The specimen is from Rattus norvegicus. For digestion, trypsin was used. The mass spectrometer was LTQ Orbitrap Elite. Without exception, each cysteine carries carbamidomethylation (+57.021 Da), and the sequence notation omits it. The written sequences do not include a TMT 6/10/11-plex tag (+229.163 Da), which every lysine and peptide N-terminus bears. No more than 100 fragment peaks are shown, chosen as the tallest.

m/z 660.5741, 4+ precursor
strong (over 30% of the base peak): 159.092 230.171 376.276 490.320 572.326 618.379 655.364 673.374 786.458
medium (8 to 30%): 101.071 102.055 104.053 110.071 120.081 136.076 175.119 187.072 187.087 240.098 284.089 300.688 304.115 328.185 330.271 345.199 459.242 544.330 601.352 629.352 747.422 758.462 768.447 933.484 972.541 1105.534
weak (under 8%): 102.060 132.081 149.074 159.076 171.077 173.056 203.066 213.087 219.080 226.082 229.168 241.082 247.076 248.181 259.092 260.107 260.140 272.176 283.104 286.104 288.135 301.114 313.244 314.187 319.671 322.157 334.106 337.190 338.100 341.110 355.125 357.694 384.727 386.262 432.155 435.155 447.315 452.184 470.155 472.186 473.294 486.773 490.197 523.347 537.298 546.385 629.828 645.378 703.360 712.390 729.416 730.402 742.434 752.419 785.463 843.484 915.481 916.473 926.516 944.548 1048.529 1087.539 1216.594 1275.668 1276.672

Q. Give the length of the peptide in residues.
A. 19 residues long.

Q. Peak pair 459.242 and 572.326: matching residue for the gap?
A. With a residue mass of 113.084, leucine or isoleucine (L/I) matches the gap of 113.084.

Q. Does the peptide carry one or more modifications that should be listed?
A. Modifications to report: none.

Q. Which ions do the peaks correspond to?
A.
| m/z | ion |
|---|---|
| 376.276 | y1 +K |
| 490.320 | y2 +N |
| 618.379 | y3 +Q |
| 747.422 | y4 +E |
| 933.484 | y6 +GE |
| 1105.534 | y8 +GD |
| 345.199 | b1 +D |
| 459.242 | b2 +N |
| 572.326 | b3 +L |
| 673.374 | b4 +T |
| 786.458 | b5 +L |
| 972.541 | b6 +W |
| 473.294 | y2-NH3 |
| 601.352 | y3-NH3 |
| 729.416 | y4-H2O |
| 730.402 | y4-NH3 |
| 915.481 | y6-H2O |
| 655.364 | b4-H2O |
| 768.447 | b5-H2O |
| 544.330 | a3 |
| 645.378 | a4 |
| 758.462 | a5 |
| 944.548 | a6 |
| 159.076 | int GE-CO |
| 173.056 | int GD |
| 187.072 | int GE |
| 203.066 | int SD |
| 219.080 | int DM-CO |
| 241.082 | int EE-H2O |
| 247.076 | int DM |
| 259.092 | int EE |
| 260.107 | int MQ |
| 260.140 | int WT-CO |
| 286.104 | int TSD-H2O |
| 288.135 | int WT |
| 301.114 | int QGD |
| 304.115 | int TSD |
| 334.106 | int SDM |
| 432.155 | int DMQG |
| 435.155 | int TSDM |
| 490.197 | int WTSD |
| 101.071 | imm(Q) |
| 102.055 | imm(E) |
| 104.053 | imm(M) |
| 159.092 | imm(W) |
| 230.171 | cleaved tag |

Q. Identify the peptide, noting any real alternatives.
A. DNLTLWTSDMQGDGEEQNK, 0.99